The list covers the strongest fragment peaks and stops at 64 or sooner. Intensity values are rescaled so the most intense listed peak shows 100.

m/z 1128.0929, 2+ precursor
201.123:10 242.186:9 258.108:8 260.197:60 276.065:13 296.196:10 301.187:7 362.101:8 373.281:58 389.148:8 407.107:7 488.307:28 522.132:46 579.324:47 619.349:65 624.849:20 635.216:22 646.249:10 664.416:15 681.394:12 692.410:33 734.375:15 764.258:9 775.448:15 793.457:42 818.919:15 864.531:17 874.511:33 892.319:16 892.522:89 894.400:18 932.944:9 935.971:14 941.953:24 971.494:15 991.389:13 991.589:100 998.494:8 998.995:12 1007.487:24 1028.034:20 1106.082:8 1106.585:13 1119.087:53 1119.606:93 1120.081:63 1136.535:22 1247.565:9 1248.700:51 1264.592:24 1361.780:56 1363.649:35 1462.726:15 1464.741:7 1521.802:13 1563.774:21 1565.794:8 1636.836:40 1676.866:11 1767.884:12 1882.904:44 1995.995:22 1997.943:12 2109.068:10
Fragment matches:
260.197 → y2 +LK
373.281 → y3 +L
488.307 → y4 +D
619.349 → y5 +M
734.375 → y6 +D
894.400 → y7 +C[Carbamidomethyl]
1007.487 → y8 +L
1136.535 → y9 +E
1264.592 → y10 +Q
1363.649 → y11 +V
1462.726 → y12 +V
1563.774 → y13 +T
1676.866 → y14 +L
935.971 → y15 2+ +H[Carbamidomethyl]
971.494 → y16 2+ +A
1028.034 → y17 2+ +L
201.123 → b2 +VT
579.324 → b5 +LAH[Carbamidomethyl]
692.410 → b6 +L
793.457 → b7 +T
892.522 → b8 +V
991.589 → b9 +V
1248.700 → b11 +QE
624.849 → b11 2+
1361.780 → b12 +L
681.394 → b12 2+
1521.802 → b13 +C[Carbamidomethyl]
1636.836 → b14 +D
818.919 → b14 2+
1767.884 → b15 +M
1882.904 → b16 +D
941.953 → b16 2+
1995.995 → b17 +L
998.494 → b17 2+
2109.068 → b18 +L
242.186 → y2-H2O
1247.565 → y10-NH3
296.196 → b3-H2O
775.448 → b7-H2O
874.511 → b8-H2O
932.944 → b16-H2O 2+
664.416 → a6
864.531 → a8
1119.087 → prec-H2O 2+
258.108 → internal QE
276.065 → internal C[Carbamidomethyl]D
362.101 → internal DMD
389.148 → internal LC[Carbamidomethyl]D
407.107 → internal C[Carbamidomethyl]DM
522.132 → internal C[Carbamidomethyl]DMD
998.995 → b17 2+ isotope
What it could be: {"VTLAH[Carbamidomethyl]LTVVQELC[Carbamidomethyl]DMDLLK": "strong"}
Modified residues: carbamidomethylation on H5 and carbamidomethylation on C13 | Chemical formula: C98H167N25O31S2 | Calculated mass: 2254.1701 Da | Error: +0.5 ppm | Explained intensity: 83% | Cleavages seen: 17 of 18 | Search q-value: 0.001 | Species: Nematostella vectensis | Observed mass: 2254.171 Da | Residues the ladder does not order: V1-T2

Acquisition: Biological source: Nematostella vectensis. Proteins were cut into peptides with trypsin. Setup: Q Exactive, HCD.